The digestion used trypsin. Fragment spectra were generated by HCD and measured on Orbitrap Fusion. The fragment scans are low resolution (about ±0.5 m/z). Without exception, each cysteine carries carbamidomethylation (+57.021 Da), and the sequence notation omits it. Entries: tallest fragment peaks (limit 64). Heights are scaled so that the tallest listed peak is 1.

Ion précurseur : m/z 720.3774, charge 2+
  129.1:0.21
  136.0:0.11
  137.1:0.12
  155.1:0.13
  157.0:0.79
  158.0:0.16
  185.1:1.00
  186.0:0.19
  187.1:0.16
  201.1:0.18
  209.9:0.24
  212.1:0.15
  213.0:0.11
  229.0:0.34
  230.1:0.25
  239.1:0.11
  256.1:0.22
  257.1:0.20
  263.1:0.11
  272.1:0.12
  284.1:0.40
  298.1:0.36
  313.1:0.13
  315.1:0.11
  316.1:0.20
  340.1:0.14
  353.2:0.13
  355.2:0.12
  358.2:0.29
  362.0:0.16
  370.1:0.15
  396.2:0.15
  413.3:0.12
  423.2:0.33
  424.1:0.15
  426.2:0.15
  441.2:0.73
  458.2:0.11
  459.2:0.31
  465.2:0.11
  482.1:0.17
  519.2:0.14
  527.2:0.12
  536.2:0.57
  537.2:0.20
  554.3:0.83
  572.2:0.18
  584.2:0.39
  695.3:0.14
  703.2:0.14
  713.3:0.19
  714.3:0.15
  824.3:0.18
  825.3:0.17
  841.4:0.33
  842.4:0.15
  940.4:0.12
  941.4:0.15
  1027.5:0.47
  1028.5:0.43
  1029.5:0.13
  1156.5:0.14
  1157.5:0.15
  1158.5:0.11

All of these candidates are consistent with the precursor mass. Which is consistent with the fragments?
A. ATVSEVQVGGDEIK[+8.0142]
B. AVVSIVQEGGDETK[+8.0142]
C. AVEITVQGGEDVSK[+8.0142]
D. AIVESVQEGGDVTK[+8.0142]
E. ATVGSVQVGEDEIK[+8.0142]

(D)
The b and y ion matches total 2 for A, 3 for B, 3 for C, 13 for D and 2 for E.

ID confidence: 99%
Fragment ions:
mz,ion
185.1,b2+
157.0,a2+
1027.5,y10+
284.1,b3+
584.2,y6+
841.4,y8+
256.1,y2+ or a3+
713.3,y7+
824.3,y8-NH3+
842.4,y8+ M+1
1156.5,y11+
695.3,y7-H2O+
155.1,y1+
137.1,y1-H2O+
355.2,y3+
413.3,b4+
527.2,y5+
940.4,y9+